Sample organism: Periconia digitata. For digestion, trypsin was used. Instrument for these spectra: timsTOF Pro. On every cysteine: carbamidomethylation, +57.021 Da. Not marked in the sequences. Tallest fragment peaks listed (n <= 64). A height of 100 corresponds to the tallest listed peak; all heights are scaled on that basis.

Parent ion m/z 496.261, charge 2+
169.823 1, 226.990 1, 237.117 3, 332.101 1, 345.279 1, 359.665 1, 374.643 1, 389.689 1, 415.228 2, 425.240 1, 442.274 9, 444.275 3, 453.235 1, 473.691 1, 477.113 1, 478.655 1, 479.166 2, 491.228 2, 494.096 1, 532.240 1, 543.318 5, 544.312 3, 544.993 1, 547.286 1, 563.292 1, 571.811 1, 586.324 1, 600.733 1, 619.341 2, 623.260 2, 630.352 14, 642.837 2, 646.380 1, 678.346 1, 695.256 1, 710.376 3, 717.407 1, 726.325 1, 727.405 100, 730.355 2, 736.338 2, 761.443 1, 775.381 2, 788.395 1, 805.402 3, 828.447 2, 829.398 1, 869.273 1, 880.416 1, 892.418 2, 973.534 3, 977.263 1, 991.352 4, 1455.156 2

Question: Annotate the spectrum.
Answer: {"y4": 442.27, "b5-H2O": 532.24, "y5": 543.32, "y6": 630.35, "y7-NH3": 710.38, "y7": 727.41, "y8": 828.45}

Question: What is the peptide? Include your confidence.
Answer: YTPSTPIGR, 99%

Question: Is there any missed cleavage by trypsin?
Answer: Zero missed sites.

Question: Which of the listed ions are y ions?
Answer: y4, y5, y6, y7 and y8.

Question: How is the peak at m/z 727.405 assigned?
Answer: m/z 727.405 is y7: the last 7 residues (PSTPIGR), charge 1+.

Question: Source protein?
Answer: asparaginase (PDIGIT_LOCUS1742, A0A9W4U5G2), residues 236 to 244.